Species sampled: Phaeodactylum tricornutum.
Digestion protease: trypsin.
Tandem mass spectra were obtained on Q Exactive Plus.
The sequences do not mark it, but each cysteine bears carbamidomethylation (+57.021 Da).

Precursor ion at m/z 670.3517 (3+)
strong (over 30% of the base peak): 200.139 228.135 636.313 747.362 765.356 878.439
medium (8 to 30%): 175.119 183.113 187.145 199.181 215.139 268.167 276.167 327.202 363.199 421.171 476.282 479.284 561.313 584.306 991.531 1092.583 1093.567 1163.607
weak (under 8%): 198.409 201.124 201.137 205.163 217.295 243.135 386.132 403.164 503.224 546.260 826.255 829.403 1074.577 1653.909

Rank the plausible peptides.
1. NLVQEYVATLIECLSTR - almost certain

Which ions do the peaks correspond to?
| m/z | ion |
|---|---|
| 175.119 | y_1 |
| 276.167 | y_2 |
| 363.199 | y_3 |
| 476.282 | y_4 |
| 636.313 | y_5 |
| 765.356 | y_6 |
| 878.439 | y_7 |
| 991.531 | y_8 |
| 1163.607 | y_10 |
| 228.135 | b_2 |
| 327.202 | b_3 |
| 584.306 | b_5 |
| 747.362 | b_6 |
| 829.403 | b_7-NH3 |
| 200.139 | a_2 |
| 183.113 | int(LS-H2O) |
| 187.145 | int(TL-CO) |
| 201.124 | int(LS) |
| 215.139 | int(TL) |
| 243.135 | int(IE) |
| 403.164 | int(IEC) |
| 421.171 | int(QEY) |

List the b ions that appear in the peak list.
b2, b3, b5 and b6.